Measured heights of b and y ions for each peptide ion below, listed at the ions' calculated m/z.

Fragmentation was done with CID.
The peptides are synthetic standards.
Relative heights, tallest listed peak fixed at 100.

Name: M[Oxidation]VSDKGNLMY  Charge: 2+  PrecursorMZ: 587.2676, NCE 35
182.081 (13.0) [y1] 247.111 (11.0) [b2] 313.122 (29.0) [y2] 334.143 (3.0) [b3] 426.206 (4.0) [y3] 431.210 (58.0) [b8++]
449.170 (3.0) [b4] 496.731 (96.0) [b9++] 513.750 (1.0) [y9++] 540.249 (2.0) [y4] 577.265 (2.0) [b5] 725.365 (2.0) [y6]
748.329 (10.0) [b7] 840.392 (5.0) [y7] 861.413 (100.0) [b8] 927.424 (32.0) [y8] 992.454 (44.0) [b9]

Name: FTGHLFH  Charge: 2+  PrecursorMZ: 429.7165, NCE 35
156.077 (50.0) [y1] 222.106 (7.0) [b4++] 249.123 (27.0) [b2] 277.148 (10.0) [y4++] 278.648 (2.0) [b5++] 303.145 (15.0) [y2]
306.145 (46.0) [b3] 352.182 (54.0) [b6++] 356.182 (53.0) [y6++] 416.229 (29.0) [y3] 443.204 (4.0) [b4] 553.288 (19.0) [y4]
556.288 (11.0) [b5] 610.310 (100.0) [y5] 703.356 (34.0) [b6] 711.357 (18.0) [y6]

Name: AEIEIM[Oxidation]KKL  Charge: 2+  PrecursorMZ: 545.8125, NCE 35
201.087 (21.3) [b2] 260.197 (6.6) [y2] 314.171 (8.2) [b3] 388.292 (4.9) [y3] 389.231 (11.5) [y6++] 443.214 (13.1) [b4]
445.773 (100.0) [y7++] 480.265 (19.7) [b8++] 510.294 (9.8) [y8++] 535.327 (9.8) [y4] 556.298 (3.3) [b5] 648.411 (19.7) [y5]
703.333 (4.9) [b6] 777.454 (26.2) [y6] 831.428 (4.9) [b7] 890.538 (18.0) [y7] 959.523 (3.3) [b8]

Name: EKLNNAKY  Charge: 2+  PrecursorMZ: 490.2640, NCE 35
182.081 (22.2) [y1] 305.153 (11.1) [y5++] 310.176 (11.1) [y2] 361.695 (100.0) [y6++] 399.727 (88.9) [b7++] 425.743 (44.4) [y7++]
609.299 (22.2) [y5] 670.352 (11.1) [b6] 722.383 (33.3) [y6] 798.447 (33.3) [b7]

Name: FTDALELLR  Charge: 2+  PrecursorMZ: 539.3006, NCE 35
175.119 (4.0) [y1] 249.123 (20.0) [b2] 288.203 (12.0) [y2] 364.150 (9.0) [b3] 401.287 (17.0) [y3] 415.243 (1.0) [y7++]
435.187 (16.0) [b4] 465.766 (3.0) [y8++] 530.330 (100.0) [y4] 548.271 (6.0) [b5] 643.414 (37.0) [y5] 677.314 (8.0) [b6]
714.451 (16.0) [y6] 790.398 (7.0) [b7] 829.478 (85.0) [y7] 903.482 (7.0) [b8] 930.525 (7.0) [y8]

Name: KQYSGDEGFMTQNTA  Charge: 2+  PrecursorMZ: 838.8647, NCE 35
305.146 (4.0) [y3] 420.224 (6.0) [b3] 433.204 (5.0) [y4] 507.256 (4.0) [b4] 534.252 (14.0) [y5] 564.278 (3.0) [b5]
622.766 (1.0) [b11++] 665.292 (14.0) [y6] 679.305 (18.0) [b6] 686.796 (7.0) [b12++] 743.817 (27.0) [b13++] 794.341 (100.0) [b14++]
808.347 (26.0) [b7] 812.361 (12.0) [y7] 865.369 (7.0) [b8] 869.382 (7.0) [y8] 998.425 (8.0) [y9] 1012.437 (36.0) [b9]
1113.452 (2.0) [y10] 1143.478 (38.0) [b10] 1170.473 (5.0) [y11] 1244.525 (19.0) [b11] 1257.505 (9.0) [y12] 1372.584 (21.0) [b12]
1420.568 (4.0) [y13] 1486.627 (3.0) [b13]

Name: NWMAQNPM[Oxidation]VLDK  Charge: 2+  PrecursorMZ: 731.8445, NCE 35
262.140 (11.8) [y2] 301.130 (38.2) [b2] 375.224 (26.5) [y3] 416.715 (4.4) [y7++] 432.170 (66.2) [b3] 474.292 (17.7) [y4]
480.745 (4.4) [y8++] 503.207 (22.1) [b4] 516.263 (2.9) [y9++] 581.783 (14.7) [y10++] 621.328 (10.3) [y5] 631.266 (23.5) [b5]
674.823 (22.1) [y11++] 718.380 (70.6) [y6] 745.309 (19.1) [b6] 832.423 (63.2) [y7] 842.361 (2.9) [b7] 960.482 (48.5) [y8]
989.397 (5.9) [b8] 1031.519 (92.6) [y9] 1088.465 (23.5) [b9] 1162.559 (100.0) [y10] 1201.549 (27.9) [b10] 1316.576 (11.8) [b11]

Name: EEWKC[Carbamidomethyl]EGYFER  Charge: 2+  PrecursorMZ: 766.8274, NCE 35
445.172 (2.8) [b3] 451.230 (11.1) [y3] 544.745 (13.9) [y8++] 614.293 (5.6) [y4] 615.250 (5.6) [b9++] 637.785 (100.0) [y9++]
671.315 (30.6) [y5] 702.306 (13.9) [y10++] 733.297 (2.8) [b5] 800.357 (25.0) [y6] 862.340 (5.6) [b6] 960.388 (100.0) [y7]
1088.483 (19.4) [y8] 1274.562 (2.8) [y9] 1358.536 (2.8) [b10]

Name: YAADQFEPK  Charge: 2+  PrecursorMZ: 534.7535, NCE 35
235.108 (33.0) [b2] 244.166 (19.0) [y2] 306.145 (6.0) [b3] 373.208 (5.0) [y3] 417.703 (3.0) [y7++] 421.172 (7.0) [b4]
453.222 (2.0) [y8++] 520.277 (7.0) [y4] 549.230 (3.0) [b5] 648.335 (9.0) [y5] 696.299 (4.0) [b6] 763.362 (20.0) [y6]
825.341 (22.0) [b7] 834.399 (100.0) [y7] 905.436 (7.0) [y8]

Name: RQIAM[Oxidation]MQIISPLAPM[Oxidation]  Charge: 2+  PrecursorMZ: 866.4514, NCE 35
263.106 (30.0) [y2] 334.143 (7.0) [y3] 398.251 (1.0) [b3] 544.280 (27.0) [y5] 594.815 (4.0) [b10++] 616.324 (10.0) [b5]
631.312 (32.0) [y6] 643.341 (2.0) [b11++] 699.883 (15.0) [b12++] 735.402 (21.0) [b13++] 744.396 (6.0) [y7] 747.364 (3.0) [b6]
783.928 (6.0) [b14++] 857.480 (6.0) [y8] 875.423 (6.0) [b7] 985.539 (1.0) [y9] 988.507 (13.0) [b8] 1101.591 (59.0) [b9]
1188.623 (51.0) [b10] 1398.760 (15.0) [b12] 1469.797 (100.0) [b13] 1566.849 (1.0) [b14]

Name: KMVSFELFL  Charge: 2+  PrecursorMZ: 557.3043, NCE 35
223.625 (1.0) [b4++] 260.143 (6.0) [b2] 279.170 (10.0) [y2] 359.211 (5.0) [b3] 392.254 (2.0) [y3] 418.223 (6.0) [b7++]
446.243 (10.0) [b4] 491.757 (100.0) [b8++] 521.297 (23.0) [y4] 593.312 (4.0) [b5] 668.365 (18.0) [y5] 722.354 (4.0) [b6]
755.397 (6.0) [y6] 835.438 (14.0) [b7] 854.466 (22.0) [y7] 982.507 (22.0) [b8]

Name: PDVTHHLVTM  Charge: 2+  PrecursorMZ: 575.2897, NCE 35
213.087 (14.1) [b2] 251.106 (50.5) [y2] 275.635 (3.0) [b5++] 300.662 (3.0) [y5++] 312.155 (6.1) [b3] 344.164 (8.1) [b6++]
350.174 (7.1) [y3] 369.192 (4.0) [y6++] 400.706 (33.3) [b7++] 413.203 (5.1) [b4] 419.716 (2.0) [y7++] 450.240 (52.5) [b8++]
463.258 (5.1) [y4] 469.250 (10.1) [y8++] 500.764 (100.0) [b9++] 526.763 (5.1) [y9++] 550.262 (14.1) [b5] 600.317 (10.1) [y5]
687.321 (24.2) [b6] 737.376 (11.1) [y6] 800.405 (26.3) [b7] 838.424 (8.1) [y7] 899.473 (78.8) [b8] 937.492 (9.1) [y8]
1000.521 (9.1) [b9] 1052.519 (4.0) [y9]

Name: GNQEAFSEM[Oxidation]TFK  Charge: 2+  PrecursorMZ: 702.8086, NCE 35
294.181 (7.4) [y2] 300.130 (7.4) [b3] 395.229 (14.8) [y3] 429.173 (20.4) [b4] 453.207 (3.7) [y7++] 488.726 (22.2) [y8++]
500.210 (22.2) [b5] 542.264 (20.4) [y4] 553.247 (7.4) [y9++] 617.276 (51.9) [y10++] 647.278 (31.5) [b6] 671.307 (70.4) [y5]
674.298 (20.4) [y11++] 734.310 (11.1) [b7] 758.339 (100.0) [y6] 863.353 (7.4) [b8] 905.407 (92.6) [y7] 976.444 (66.7) [y8]
1010.388 (9.3) [b9] 1105.487 (22.2) [y9] 1111.436 (3.7) [b10] 1233.546 (1.9) [y10] 1258.505 (20.4) [b11]

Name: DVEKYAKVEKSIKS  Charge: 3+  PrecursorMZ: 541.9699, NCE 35
215.103 (16.0) [b2] 234.145 (4.0) [y2] 344.145 (8.0) [b3] 395.737 (16.0) [y7++] 434.261 (12.0) [y4] 459.785 (8.0) [y8++]
467.256 (16.0) [b8++] 472.240 (8.0) [b4] 495.303 (4.0) [y9++] 531.777 (12.0) [b9++] 562.356 (16.0) [y5] 576.835 (28.0) [y10++]
595.824 (16.0) [b10++] 635.304 (8.0) [b5] 639.340 (8.0) [b11++] 640.882 (44.0) [y11++] 691.398 (20.0) [y6] 695.882 (68.0) [b12++]
705.404 (100.0) [y12++] 706.341 (28.0) [b6] 759.930 (32.0) [b13++] 790.467 (12.0) [y7] 834.436 (12.0) [b7]